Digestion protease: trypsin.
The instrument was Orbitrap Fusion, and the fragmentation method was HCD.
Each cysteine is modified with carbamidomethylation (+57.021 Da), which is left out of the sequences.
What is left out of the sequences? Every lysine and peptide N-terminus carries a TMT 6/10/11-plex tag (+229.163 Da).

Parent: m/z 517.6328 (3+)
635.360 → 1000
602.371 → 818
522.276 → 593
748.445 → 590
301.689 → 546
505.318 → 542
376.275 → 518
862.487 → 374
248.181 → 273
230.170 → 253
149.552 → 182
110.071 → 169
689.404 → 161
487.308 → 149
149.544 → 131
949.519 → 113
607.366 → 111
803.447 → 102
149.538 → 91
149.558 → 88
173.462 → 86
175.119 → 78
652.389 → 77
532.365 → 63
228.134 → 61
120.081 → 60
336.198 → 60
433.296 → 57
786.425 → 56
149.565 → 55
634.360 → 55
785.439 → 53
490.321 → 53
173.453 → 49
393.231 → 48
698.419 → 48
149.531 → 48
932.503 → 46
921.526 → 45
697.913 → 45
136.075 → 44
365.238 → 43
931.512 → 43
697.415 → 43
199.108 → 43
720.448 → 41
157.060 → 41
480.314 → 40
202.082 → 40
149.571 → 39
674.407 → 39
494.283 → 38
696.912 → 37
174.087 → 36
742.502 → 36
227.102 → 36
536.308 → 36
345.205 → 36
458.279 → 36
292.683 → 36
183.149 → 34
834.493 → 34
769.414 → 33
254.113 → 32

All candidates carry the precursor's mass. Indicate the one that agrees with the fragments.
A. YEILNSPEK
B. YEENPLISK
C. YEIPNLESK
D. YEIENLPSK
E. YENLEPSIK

Candidate A: YEILNSPEK.

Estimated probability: 99%
Fragment assignments: immonium Y at 136.075, int NS-CO at 174.087, int PE-CO at 199.108, int NS at 202.082, int PE at 227.102, int LN at 228.134, intact tag at 230.170, y3-H2O^2+ at 292.683, y3^2+ at 301.689, y4-H2O^2+ at 336.198, y4^2+ at 345.205, a1 at 365.238, y1 at 376.275, b1 at 393.231, y2-H2O at 487.308, a2 at 494.283, y2 at 505.318, b2 at 522.276, y3 at 602.371, a3 at 607.366, b3 at 635.360, y4 at 689.404, a4 at 720.448, b4 at 748.445, y5-H2O at 785.439, y5-NH3 at 786.425, y5 at 803.447, a5 at 834.493, b5 at 862.487, a6 at 921.526, b6-H2O at 931.512, b6 at 949.519